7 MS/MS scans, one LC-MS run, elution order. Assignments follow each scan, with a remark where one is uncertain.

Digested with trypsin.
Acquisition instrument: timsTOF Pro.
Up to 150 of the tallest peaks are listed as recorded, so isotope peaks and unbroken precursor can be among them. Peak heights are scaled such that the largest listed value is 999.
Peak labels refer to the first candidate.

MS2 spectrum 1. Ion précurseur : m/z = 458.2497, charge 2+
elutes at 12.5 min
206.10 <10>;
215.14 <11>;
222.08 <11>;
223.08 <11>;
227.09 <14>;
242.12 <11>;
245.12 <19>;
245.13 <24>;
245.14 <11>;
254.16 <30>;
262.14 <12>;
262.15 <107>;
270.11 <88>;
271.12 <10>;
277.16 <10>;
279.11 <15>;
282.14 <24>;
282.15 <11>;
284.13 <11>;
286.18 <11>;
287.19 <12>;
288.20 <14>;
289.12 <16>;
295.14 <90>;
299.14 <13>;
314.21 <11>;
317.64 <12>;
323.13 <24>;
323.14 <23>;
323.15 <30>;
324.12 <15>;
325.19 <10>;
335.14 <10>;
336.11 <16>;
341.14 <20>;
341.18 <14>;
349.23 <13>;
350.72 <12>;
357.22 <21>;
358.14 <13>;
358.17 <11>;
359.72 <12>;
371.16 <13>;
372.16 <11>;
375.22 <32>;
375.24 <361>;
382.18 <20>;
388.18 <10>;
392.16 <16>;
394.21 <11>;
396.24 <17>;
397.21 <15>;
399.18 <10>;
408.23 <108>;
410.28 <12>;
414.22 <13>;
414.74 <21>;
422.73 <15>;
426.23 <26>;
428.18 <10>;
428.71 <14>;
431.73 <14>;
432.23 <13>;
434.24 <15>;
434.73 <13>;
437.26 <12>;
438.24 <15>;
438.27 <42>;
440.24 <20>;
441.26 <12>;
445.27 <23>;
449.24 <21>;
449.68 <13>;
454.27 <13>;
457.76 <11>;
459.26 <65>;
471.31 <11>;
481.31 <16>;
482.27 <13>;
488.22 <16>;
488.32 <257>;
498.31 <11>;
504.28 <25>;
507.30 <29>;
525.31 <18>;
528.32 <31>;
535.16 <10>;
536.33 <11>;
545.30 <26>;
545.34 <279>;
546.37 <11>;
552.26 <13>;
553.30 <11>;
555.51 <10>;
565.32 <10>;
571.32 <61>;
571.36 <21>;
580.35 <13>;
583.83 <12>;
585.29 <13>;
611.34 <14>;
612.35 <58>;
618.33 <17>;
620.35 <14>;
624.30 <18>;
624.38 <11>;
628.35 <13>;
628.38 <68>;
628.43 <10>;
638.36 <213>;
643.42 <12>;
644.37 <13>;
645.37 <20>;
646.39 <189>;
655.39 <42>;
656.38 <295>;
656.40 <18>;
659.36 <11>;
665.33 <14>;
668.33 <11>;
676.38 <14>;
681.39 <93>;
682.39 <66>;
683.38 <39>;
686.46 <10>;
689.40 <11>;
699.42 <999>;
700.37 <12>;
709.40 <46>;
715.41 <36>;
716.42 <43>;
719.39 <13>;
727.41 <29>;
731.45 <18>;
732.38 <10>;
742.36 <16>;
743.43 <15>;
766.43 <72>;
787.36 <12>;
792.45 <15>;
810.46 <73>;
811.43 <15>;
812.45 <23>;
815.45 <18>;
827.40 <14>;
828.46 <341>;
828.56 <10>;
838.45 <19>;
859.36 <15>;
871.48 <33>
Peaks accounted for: 262.15 [y2 +SR] | 375.24 [y3 +L] | 488.32 [y4 +I] | 545.34 [y5 +G] | 628.38 [y6 +T(-h2o)] | 699.42 [y7 +A] | 828.46 [y8 +E] | 414.74 [y8++] | 428.18 [b5] | 245.13 [y2-NH3] | 357.22 [y3-H2O] | 528.32 [y5-NH3] | 810.46 [y8-H2O] | 811.43 [y8-NH3] | 270.11 [b3-H2O] | 449.24 [precursor-H2O++] | 284.13 [int(EAT(-h2o))] | 314.21 [int(ILS)] | 325.19 [int(AT(-h2o)GI)]
Peptide call: SEAT(-h2o)GILSR
Estimated confidence: speculative
Also possible: SE(-h2o)ATGILSR - speculative
The doubt is over which residue is modified.

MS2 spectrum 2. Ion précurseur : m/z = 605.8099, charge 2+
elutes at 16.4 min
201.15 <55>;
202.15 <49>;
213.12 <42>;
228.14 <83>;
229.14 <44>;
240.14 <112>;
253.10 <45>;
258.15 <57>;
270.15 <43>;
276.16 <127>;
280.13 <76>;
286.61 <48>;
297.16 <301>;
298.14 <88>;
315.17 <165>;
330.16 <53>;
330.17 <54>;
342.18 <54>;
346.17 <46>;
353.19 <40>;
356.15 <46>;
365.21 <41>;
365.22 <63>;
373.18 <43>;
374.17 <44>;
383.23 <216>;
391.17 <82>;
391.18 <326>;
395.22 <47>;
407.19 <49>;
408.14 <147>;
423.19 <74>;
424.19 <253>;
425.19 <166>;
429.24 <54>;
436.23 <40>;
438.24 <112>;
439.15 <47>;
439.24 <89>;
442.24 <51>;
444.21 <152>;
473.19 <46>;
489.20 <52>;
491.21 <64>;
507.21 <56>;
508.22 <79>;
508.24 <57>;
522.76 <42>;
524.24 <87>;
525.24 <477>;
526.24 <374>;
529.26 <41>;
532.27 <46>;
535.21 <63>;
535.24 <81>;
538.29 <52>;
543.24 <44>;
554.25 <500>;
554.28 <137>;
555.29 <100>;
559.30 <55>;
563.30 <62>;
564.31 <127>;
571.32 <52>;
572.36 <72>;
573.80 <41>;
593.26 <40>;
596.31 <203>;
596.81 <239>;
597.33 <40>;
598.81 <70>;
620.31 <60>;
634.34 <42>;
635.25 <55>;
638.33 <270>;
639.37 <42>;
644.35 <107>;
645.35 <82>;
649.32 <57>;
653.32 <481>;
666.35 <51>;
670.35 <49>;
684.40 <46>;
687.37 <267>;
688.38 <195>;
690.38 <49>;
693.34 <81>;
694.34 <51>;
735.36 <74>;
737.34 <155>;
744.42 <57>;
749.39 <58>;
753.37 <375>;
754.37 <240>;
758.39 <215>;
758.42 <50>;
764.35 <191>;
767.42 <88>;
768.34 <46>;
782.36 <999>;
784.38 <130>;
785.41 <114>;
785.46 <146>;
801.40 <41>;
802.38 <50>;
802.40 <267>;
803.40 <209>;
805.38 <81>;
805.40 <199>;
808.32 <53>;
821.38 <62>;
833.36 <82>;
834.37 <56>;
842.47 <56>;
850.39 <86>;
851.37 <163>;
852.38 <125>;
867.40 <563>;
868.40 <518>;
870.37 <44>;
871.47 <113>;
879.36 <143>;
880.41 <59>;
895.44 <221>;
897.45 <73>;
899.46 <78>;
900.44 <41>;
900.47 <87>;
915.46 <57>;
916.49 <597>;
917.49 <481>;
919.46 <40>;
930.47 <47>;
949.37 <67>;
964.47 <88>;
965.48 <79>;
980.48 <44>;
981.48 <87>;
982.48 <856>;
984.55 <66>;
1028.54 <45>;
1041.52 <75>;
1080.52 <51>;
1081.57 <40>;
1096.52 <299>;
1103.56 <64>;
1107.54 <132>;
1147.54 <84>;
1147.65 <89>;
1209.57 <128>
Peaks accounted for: 276.16 [y2 +EK] | 391.18 [y3 +D] | 554.25 [y4 +Y] | 653.32 [y5 +V] | 782.36 [y6 +E] | 895.44 [y7 +I] | 982.48 [y8 +S] | 1096.52 [y9 +N] | 228.14 [b2 +LN] | 315.17 [b3 +S] | 258.15 [y2-H2O] | 373.18 [y3-H2O] | 764.35 [y6-H2O] | 964.47 [y8-H2O] | 297.16 [b3-H2O] | 298.14 [b3-NH3] | 802.40 [b7-NH3] | 330.17 [int(SIE)] | 408.14 [int(YDE)] | 429.24 [int(SIEV)] | 507.21 [int(EVYD)] | 508.22 [int(EVYD) M+1] | 803.40 [b7-NH3 M+1] | 965.48 [y8-H2O M+1]
Peptide call: LNSIEVYDEK isolated at M+1
Estimated confidence: firm
Modifications: none; Backbone bonds with an ion: 8 of 9; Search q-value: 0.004; Organism: Plasmodium berghei

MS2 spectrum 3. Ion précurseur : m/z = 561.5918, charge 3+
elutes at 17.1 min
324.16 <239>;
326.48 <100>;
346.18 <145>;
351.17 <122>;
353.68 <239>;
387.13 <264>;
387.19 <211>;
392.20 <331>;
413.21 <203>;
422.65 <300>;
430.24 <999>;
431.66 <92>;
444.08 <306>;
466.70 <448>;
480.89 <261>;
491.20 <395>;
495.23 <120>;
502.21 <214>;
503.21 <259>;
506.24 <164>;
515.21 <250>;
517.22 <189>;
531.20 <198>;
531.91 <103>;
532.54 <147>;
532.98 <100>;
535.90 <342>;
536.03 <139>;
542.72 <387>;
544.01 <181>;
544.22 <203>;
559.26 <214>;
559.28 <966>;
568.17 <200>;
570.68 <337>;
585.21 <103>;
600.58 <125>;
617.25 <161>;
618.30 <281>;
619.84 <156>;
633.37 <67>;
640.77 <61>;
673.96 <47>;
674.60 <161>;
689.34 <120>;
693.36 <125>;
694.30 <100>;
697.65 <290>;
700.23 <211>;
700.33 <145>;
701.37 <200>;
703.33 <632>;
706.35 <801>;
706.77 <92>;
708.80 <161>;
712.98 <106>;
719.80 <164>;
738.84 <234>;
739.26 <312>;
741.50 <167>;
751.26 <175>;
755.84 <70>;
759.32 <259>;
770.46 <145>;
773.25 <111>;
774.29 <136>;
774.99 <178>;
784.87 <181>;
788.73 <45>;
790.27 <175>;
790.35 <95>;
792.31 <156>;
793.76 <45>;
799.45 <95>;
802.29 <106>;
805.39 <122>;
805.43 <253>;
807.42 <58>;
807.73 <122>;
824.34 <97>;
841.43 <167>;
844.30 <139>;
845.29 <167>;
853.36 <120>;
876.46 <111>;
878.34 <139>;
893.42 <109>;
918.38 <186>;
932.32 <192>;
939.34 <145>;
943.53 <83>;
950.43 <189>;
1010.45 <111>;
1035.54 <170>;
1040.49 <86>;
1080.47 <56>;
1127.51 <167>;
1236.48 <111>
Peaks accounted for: 430.24 [y4] | 559.28 [y5 +E] | 706.35 [y6 +F] | 353.68 [y6++] | 805.43 [y7 +V] | 876.46 [y8 +A] | 703.33 [y12++] | 784.87 [y13++ +Y] | 878.34 [b7] | 413.21 [y4-NH3] | 689.34 [y6-NH3] | 790.27 [b6-NH3] | 1236.48 [b10-NH3] | 544.22 [int(DH(cam)YA)]
Peptide call: NYGDH(cam)YAVFEPGTR
Estimated confidence: tentative
Also possible: NYGD(cam)HYAVFEPGTR - speculative
The doubt is over which residue is modified.

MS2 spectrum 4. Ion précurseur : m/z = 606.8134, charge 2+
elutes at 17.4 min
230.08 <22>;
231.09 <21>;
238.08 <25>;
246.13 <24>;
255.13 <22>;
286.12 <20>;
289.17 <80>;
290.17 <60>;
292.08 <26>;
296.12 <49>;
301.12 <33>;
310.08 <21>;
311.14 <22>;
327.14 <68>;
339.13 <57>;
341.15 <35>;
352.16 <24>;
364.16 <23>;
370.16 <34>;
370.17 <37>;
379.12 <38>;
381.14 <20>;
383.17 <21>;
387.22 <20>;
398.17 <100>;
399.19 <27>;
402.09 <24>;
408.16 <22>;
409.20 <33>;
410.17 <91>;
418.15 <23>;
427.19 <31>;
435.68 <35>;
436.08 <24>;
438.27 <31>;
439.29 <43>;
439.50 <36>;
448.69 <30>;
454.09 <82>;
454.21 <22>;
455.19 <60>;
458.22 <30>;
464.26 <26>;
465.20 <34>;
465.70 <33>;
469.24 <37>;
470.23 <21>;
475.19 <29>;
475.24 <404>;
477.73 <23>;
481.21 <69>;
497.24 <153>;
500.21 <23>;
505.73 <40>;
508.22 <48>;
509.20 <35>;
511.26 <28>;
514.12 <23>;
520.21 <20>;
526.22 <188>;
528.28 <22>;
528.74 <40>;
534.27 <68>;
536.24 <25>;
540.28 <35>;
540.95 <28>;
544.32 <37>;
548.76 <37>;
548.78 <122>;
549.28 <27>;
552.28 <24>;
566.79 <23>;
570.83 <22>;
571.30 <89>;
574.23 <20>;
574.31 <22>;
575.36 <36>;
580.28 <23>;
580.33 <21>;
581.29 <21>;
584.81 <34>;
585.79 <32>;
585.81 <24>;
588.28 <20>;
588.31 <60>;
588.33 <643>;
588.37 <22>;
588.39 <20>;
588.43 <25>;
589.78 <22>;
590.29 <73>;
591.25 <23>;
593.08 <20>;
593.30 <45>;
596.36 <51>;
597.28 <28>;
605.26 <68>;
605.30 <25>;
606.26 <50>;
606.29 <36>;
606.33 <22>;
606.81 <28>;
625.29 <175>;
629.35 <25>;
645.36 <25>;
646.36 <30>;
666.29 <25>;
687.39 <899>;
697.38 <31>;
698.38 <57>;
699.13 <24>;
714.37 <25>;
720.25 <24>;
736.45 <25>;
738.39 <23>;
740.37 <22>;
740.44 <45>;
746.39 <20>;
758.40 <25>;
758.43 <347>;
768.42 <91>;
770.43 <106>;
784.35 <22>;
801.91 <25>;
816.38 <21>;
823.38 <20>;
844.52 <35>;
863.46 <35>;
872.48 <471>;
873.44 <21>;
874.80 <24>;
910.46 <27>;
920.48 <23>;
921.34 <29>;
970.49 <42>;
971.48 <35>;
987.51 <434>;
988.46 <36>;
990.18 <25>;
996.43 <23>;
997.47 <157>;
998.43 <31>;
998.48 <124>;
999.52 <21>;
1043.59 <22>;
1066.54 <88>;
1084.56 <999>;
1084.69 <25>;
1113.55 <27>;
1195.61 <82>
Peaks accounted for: 289.17 [y2 +NR] | 475.24 [y3 +W] | 588.33 [y4 +I] | 687.39 [y5 +V] | 758.43 [y6 +A] | 872.48 [y7 +N] | 987.51 [y8 +D] | 1084.56 [y9 +P] | 341.15 [b3 +(cam)-APD] | 455.19 [b4 +N] | 526.22 [b5 +A] | 625.29 [b6 +V] | 738.39 [b7 +I] | 458.22 [y3-NH3] | 571.30 [y4-NH3] | 970.49 [y8-NH3] | 1066.54 [y9-H2O] | 534.27 [y9-NH3++] | 508.22 [b5-H2O] | 509.20 [b5-NH3] | 230.08 [int(DN)] | 301.12 [int(DNA)] | 398.17 [int(PDNA)] | 497.24 [int(PDNAV)]
Peptide call: (cam)-APDNAVIWNR
Estimated confidence: good
Modifications: carbamidomethylation on the N-terminus; Backbone bonds with an ion: 8 of 9; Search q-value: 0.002; Organism: Plasmodium berghei

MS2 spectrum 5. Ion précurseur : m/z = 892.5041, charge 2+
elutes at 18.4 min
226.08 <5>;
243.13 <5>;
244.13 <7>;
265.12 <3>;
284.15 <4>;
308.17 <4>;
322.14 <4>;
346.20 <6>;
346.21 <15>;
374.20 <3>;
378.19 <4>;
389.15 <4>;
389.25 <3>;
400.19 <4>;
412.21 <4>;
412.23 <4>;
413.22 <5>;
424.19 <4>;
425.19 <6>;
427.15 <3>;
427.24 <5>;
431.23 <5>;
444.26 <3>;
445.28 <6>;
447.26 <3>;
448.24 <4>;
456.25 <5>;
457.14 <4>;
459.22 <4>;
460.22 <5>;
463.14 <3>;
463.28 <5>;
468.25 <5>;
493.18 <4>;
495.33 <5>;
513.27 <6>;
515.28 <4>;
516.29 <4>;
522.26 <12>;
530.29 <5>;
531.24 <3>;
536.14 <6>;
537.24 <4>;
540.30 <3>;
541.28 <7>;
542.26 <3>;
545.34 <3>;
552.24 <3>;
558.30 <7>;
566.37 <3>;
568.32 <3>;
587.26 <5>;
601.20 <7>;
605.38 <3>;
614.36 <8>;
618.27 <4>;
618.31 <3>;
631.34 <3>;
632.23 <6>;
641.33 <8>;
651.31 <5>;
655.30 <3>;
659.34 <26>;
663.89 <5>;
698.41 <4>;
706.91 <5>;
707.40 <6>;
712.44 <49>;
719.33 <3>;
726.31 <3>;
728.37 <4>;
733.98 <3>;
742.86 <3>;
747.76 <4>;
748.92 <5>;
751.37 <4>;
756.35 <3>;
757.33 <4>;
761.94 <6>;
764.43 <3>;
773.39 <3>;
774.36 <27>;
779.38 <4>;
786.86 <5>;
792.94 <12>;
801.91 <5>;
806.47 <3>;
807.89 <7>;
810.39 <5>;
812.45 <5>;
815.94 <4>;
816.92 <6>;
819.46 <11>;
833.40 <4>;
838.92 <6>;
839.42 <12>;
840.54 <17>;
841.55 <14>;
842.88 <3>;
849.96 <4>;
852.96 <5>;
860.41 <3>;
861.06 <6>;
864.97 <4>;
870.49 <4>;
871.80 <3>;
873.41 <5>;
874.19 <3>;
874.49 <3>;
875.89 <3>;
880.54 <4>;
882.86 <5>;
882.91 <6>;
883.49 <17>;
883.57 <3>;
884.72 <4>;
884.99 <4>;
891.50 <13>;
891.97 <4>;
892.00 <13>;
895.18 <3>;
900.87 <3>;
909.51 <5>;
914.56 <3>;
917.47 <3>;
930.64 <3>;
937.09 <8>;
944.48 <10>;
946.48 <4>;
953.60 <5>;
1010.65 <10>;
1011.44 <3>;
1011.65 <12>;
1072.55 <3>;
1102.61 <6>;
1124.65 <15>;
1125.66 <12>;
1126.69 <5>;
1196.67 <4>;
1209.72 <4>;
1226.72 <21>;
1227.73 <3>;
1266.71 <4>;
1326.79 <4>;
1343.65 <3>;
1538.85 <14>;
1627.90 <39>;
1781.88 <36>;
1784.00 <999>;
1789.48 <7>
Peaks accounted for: 346.21 [y4] | 445.28 [y5 +V] | 712.44 [y8 +PAV] | 840.54 [y9 +K] | 1010.65 [y11 +GL] | 1226.72 [y13 +TN(deam)] | 706.91 [y15++ +SV] | 1627.90 [y17 +SQ] | 244.13 [b3 +GVS] | 459.22 [b5 +QS] | 558.30 [b6 +V] | 659.34 [b7 +T] | 774.36 [b8 +N(deam)] | 944.48 [b10 +GL] | 819.46 [b18++] | 761.94 [y16-H2O++] | 641.33 [b7-H2O] | 756.35 [b8-H2O] | 757.33 [b8-NH3] | 431.23 [a5] | 530.29 [a6] | 631.34 [a7] | 883.49 [precursor-H2O++] | 1784.00 [precursor] | 841.55 [y9 M+1] | 1011.65 [y11 M+1] | 1227.73 [y13 M+1]
Peptide call: GVSQSVTN(deam)GLKPAVVGAAK
Estimated confidence: good
Modifications: deamidation on N8; Backbone bonds with an ion: 12 of 18; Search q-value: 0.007

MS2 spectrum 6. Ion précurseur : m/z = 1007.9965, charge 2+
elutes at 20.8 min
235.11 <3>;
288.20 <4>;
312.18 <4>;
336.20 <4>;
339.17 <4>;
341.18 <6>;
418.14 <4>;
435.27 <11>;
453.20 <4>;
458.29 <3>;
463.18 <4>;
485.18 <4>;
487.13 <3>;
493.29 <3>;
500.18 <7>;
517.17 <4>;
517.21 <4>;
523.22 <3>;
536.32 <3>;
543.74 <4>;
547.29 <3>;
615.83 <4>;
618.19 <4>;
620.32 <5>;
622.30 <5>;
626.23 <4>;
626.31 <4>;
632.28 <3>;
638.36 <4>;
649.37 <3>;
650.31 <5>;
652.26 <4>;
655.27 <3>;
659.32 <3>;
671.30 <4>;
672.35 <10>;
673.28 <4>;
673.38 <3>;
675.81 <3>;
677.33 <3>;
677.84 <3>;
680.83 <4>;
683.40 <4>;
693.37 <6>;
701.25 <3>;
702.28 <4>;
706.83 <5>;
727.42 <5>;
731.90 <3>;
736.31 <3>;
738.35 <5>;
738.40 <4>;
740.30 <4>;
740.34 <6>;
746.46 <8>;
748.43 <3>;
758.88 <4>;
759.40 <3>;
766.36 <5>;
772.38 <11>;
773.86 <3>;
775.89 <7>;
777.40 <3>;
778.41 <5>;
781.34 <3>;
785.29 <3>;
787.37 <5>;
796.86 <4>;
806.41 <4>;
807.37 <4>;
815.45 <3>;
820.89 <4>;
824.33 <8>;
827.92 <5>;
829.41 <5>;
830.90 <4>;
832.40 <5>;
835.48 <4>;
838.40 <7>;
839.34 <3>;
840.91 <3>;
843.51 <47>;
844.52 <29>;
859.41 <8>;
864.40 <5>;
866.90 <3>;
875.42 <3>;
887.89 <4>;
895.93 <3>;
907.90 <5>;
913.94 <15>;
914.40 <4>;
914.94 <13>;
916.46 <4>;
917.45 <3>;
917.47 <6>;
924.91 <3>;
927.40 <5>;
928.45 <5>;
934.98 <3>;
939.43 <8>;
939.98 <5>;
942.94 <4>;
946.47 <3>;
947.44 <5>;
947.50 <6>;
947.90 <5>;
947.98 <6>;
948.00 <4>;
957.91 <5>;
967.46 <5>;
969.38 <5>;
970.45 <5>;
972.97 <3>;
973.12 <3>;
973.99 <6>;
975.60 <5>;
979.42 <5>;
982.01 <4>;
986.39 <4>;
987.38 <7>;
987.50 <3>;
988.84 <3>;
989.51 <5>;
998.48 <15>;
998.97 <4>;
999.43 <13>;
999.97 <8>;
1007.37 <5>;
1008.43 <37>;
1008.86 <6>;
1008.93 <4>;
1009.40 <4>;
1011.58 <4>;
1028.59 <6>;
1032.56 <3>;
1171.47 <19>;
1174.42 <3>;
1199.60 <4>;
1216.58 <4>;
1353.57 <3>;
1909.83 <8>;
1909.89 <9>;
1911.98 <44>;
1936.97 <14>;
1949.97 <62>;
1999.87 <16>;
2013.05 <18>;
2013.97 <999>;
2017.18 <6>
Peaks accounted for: 288.20 [y2 +IR] | 435.27 [y3 +F] | 536.32 [y4 +T] | 746.46 [y6 +PI] | 843.51 [y7 +P] | 1028.59 [y9 +GQ] | 772.38 [y13++] | 839.34 [b8] | 986.39 [b9 +M(ox)] | 1171.47 [b11 +GQ] | 1011.58 [y9-NH3] | 820.89 [y14-H2O++] | 339.17 [b4-NH3] | 453.20 [b5-H2O] | 485.18 [b9-NH3++] | 781.34 [b15-H2O++] | 998.48 [precursor-H2O++] | 2013.97 [precursor] | 844.52 [y7 M+1] | 998.97 [precursor-H2O++ M+1]
Peptide call: ANIGDC(cam)HAM(ox)GQPPITFIR isolated at M+1
Estimated confidence: tentative

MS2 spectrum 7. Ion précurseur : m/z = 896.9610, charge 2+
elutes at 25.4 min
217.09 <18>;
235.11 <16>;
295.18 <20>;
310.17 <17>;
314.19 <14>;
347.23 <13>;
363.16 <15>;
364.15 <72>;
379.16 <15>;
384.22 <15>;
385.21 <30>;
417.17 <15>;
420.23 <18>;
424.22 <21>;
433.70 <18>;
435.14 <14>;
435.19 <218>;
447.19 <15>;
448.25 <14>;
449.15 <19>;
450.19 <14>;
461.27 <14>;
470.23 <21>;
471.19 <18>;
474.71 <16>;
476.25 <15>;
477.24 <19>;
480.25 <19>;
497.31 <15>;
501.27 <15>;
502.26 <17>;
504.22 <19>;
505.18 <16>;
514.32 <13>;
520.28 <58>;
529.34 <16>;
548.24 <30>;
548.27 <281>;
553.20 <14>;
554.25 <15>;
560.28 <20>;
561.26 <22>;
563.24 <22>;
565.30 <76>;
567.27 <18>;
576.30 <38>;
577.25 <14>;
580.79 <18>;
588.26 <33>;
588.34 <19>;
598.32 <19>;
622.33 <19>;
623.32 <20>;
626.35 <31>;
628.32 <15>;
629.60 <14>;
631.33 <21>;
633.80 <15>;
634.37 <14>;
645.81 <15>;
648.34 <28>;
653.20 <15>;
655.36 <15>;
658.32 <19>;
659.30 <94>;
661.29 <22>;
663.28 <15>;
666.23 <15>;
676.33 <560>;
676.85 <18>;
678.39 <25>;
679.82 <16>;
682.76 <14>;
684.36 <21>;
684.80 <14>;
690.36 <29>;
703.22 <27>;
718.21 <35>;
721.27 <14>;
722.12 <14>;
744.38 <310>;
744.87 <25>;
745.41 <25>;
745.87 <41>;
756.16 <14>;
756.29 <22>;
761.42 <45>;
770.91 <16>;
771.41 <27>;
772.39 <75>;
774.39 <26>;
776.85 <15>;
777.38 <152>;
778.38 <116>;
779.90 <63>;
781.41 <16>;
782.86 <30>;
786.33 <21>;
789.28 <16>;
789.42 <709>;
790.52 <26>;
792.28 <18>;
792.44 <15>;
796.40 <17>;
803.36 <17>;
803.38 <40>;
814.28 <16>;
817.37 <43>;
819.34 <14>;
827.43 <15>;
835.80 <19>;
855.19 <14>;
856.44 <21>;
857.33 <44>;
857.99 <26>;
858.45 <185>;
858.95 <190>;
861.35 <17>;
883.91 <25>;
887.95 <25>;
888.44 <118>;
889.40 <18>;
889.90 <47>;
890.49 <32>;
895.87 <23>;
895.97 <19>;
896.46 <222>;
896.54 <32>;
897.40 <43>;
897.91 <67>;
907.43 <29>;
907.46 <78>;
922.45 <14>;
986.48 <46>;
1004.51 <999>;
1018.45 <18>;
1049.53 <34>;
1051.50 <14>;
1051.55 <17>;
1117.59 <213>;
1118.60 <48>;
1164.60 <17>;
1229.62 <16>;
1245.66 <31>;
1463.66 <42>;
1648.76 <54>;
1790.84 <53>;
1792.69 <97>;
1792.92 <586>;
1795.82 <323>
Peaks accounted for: 347.23 [y3 +VTK] | 461.27 [y4 +N] | 576.30 [y5 +D] | 744.38 [y7 +PA] | 907.46 [y8 +Y] | 1004.51 [y9 +P] | 1117.59 [y10 +I] | 1245.66 [y11 +Q] | 623.32 [y11++] | 779.90 [y14++ +E(me)GL] | 235.11 [b2 +AY] | 435.19 [b4 +E(me)G] | 548.27 [b5 +L] | 676.33 [b6 +Q] | 789.42 [b7 +I] | 1049.53 [b9 +PY] | 986.48 [y9-H2O] | 770.91 [y14-H2O++] | 417.17 [b4-H2O] | 658.32 [b6-H2O] | 659.30 [b6-NH3] | 771.41 [b7-H2O] | 772.39 [b7-NH3] | 520.28 [a5] | 648.34 [a6] | 761.42 [a7] | 887.95 [precursor-H2O++] | 888.44 [precursor-NH3++] | 1792.92 [precursor] | 364.15 [int(YE(me)G)] | 447.19 [int(YPAD)] | 477.24 [int(YE(me)GL)] | 1118.60 [y10 M+1]
Peptide call: AYE(me)GLQIPYPADNVTK
Estimated confidence: tentative